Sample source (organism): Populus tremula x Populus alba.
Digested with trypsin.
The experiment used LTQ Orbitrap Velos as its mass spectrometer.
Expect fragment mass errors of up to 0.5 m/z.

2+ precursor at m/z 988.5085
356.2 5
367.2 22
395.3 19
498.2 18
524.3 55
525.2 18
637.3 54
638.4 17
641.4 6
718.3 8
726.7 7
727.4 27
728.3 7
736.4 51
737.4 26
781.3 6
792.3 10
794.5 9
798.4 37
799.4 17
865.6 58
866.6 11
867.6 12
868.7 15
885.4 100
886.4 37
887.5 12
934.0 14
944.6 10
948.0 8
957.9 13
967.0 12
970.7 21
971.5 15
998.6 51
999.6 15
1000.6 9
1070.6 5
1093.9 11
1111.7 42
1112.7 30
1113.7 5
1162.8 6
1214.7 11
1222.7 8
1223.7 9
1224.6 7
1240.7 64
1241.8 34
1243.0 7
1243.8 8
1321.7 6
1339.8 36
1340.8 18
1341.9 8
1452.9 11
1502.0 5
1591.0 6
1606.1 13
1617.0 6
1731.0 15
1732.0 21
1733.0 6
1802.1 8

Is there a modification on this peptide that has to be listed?
Yes, this peptide carries cyclisation to pyroglutamate on the N-terminus.

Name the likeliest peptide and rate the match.
#1 [Gln->pyro-Glu]-QIGLELVEILSANDHDAR	firm, 99%

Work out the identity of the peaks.
a4: 367.2
b4: 395.3
y4: 498.2
b5: 524.3
b5 13C: 525.2
b6: 637.3
b6 13C: 638.4
y6: 727.4
y6 13C: 728.3
b7: 736.4
b7 13C: 737.4
y7-NH3: 781.3
y7: 798.4
y7 13C: 799.4
b8: 865.6
b8 13C: 866.6
y8: 885.4
y8 13C: 886.4
y9: 998.6
y9 13C: 999.6
y10: 1111.7
y10 13C: 1112.7
y11-H2O: 1222.7
y11-NH3: 1223.7
y11-NH3 13C: 1224.6
y11: 1240.7
y11 13C: 1241.8
y12-H2O: 1321.7
y12: 1339.8
y12 13C: 1340.8
y13: 1452.9
b16: 1731.0
b17: 1802.1